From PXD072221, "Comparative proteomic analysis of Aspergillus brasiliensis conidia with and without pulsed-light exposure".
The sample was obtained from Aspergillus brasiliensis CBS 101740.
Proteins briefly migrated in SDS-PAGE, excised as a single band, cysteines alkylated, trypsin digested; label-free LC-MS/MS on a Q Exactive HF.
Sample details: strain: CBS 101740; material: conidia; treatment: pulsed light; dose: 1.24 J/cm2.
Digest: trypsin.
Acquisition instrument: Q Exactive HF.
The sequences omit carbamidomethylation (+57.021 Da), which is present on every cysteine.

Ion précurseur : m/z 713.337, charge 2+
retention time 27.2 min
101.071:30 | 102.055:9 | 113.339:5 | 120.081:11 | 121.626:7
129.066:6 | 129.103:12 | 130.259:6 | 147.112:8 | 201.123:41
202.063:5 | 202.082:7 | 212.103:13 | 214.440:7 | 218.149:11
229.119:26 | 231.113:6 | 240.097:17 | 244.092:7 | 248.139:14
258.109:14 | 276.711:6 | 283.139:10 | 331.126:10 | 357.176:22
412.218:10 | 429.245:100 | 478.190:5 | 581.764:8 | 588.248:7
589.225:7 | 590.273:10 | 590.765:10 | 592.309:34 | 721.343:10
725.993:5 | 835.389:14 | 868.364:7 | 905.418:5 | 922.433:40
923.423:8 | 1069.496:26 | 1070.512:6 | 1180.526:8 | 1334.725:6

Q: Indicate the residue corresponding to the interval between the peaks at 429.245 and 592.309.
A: The spacing of 163.064 matches tyrosine (Y), whose residue mass is 163.063.

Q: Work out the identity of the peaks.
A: 147.112 -> y1, 218.149 -> y2, 429.245 -> y4, 592.309 -> y5, 721.343 -> y6, 835.389 -> y7, 922.433 -> y8, 1069.496 -> y9, 229.119 -> b2, 357.176 -> b3, 129.103 -> y1-H2O, 412.218 -> y4-NH3, 1180.526 -> y10-NH3, 590.273 -> y10-H2O++, 590.765 -> y10-NH3++, 201.123 -> a2, 202.082 -> internal SN, 212.103 -> internal PN, 240.097 -> internal EQ-H2O, 244.092 -> internal NE, 258.109 -> internal EQ, 283.139 -> internal PNA, 331.126 -> internal SNE, 478.190 -> internal FSNE, 101.071 -> imm. Q, 102.055 -> imm. E, 120.081 -> imm. F

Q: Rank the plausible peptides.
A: VEQFSNEYPNAK
Estimated confidence: 99%
Alternatives: none close